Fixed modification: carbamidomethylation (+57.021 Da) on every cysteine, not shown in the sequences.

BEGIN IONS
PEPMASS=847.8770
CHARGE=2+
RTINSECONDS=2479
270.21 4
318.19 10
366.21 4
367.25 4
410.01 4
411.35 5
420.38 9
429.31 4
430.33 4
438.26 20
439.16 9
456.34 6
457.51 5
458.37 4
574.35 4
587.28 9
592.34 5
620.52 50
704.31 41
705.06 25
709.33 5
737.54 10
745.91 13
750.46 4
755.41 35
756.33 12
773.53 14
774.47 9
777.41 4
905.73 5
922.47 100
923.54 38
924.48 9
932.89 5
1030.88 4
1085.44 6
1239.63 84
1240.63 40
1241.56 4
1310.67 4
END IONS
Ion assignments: y7 (922.47), y10 (1239.63), y10++ (620.52), y12++ (704.31), y10 isotope (1240.63), y7 isotope (923.54), b5-H2O (438.26), b8 (773.53), y13-H2O++ (745.91), b5 (456.34), y8 (1085.44), b7-H2O (592.34), y11 (1310.67), b3-H2O (270.21), b4-H2O (367.25), y3-H2O (429.31)
Sequences that fit:
  EGTPAPGYPSYQQYH [0.90]
Chemical formula: C77H103N19O25; Calculated monoisotopic mass: 1693.7372 Da; Precursor mass error: +1.3 ppm; Protein match: Mitochondrial import inner membrane translocase subunit TIM17 (TIMM17B, A0A4X1VJI6); Measured neutral mass: 1693.739 Da

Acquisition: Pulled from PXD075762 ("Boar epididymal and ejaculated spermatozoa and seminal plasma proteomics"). The analysed material came from Sus scrofa domesticus. The proteins underwent trypsin digestion. Acquisition details: instrument LTQ Orbitrap Velos, fragmentation CID. Fragment tolerance: 0.5 m/z.